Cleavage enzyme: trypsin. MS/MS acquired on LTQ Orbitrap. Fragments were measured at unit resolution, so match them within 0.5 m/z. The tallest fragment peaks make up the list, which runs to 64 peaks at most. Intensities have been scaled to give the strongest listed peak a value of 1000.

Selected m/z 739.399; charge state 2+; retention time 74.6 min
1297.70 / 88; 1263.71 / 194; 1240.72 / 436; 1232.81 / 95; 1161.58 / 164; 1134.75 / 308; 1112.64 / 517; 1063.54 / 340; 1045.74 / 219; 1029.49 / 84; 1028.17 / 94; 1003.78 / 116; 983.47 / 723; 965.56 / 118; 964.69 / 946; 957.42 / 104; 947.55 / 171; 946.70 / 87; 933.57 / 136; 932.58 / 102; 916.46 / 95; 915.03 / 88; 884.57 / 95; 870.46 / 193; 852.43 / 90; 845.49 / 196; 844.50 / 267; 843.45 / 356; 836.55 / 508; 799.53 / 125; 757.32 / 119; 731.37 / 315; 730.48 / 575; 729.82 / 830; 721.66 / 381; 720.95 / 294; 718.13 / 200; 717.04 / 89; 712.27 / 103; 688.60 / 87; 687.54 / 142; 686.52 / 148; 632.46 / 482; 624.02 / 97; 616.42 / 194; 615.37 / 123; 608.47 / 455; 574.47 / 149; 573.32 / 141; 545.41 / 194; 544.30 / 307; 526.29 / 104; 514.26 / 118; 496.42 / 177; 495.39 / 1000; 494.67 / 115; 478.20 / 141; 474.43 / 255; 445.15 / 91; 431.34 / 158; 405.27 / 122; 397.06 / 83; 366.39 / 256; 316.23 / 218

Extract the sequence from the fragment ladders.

From precursor m/z 739.399 and charge 2+, the neutral mass comes to 1476.783 Da.

y ladder from the C-terminus, baseline water + proton = 19.018:
y? 366.39: +347.37 = an unresolved gap
y? 495.39: +129.00 = E
y? 608.47: +113.08 = L/I
y? 721.66: +113.19 = L/I
y? 836.55: +114.89 = D
y? 964.69: +128.14 = K/Q
y? 1063.54: +98.85 = V
y? 1134.75: +71.21 = A
y? 1263.71: +128.96 = E
Remaining mass between the last y ion and MH+: 214.08 = a gap that could be D + V, or L/I + T

b ladder, starting at 1.007 for a proton, read from the N-terminus:
b? 514.26: +513.25 = an unresolved gap
b? 757.32: +243.06 = a gap that could be D + K/Q, or E + N, or G + W, or R + S
b? 870.46: +113.14 = L/I
b? 1112.64: +242.18 = a gap that could be E + L/I, or K/Q + N
b? 1240.72: +128.08 = K/Q
b? 1297.70: +56.98 = G
Taking water and the last b ion from MH+ leaves 162.08 = an unresolved gap

Reading, N- to C-terminus: <gap 214.08>EAV(K/Q)DLLE(K/Q)G<gap 162.08> (unresolved stretches are given as masses). Each L may be isoleucine.

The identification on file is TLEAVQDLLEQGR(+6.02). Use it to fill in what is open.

Gap 214.08 -> TL (214.132)
Gap 162.08 -> R(+6.02) (162.121)
Whole peptide: calculated 1476.788 Da, measured 1476.783.

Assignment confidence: very high
Fragment matches: 495.39 is y(4) | 964.69 is y(8) | 730.48 is parent-H2O++ | 1112.64 is b(10) | 836.55 is y(7) | 632.46 is y(11)++ | 608.47 is y(5) | 1240.72 is b(11) | 721.66 is y(6) | 1063.54 is y(9) | 1134.75 is y(10) | 366.39 is y(3) | 316.23 is a(3) | 1263.71 is y(11) | 870.46 is b(8) | 947.55 is y(8)-NH3 | 757.32 is b(7) | 514.26 is b(5) | 965.56 is y(8) isotope | 1297.70 is b(12)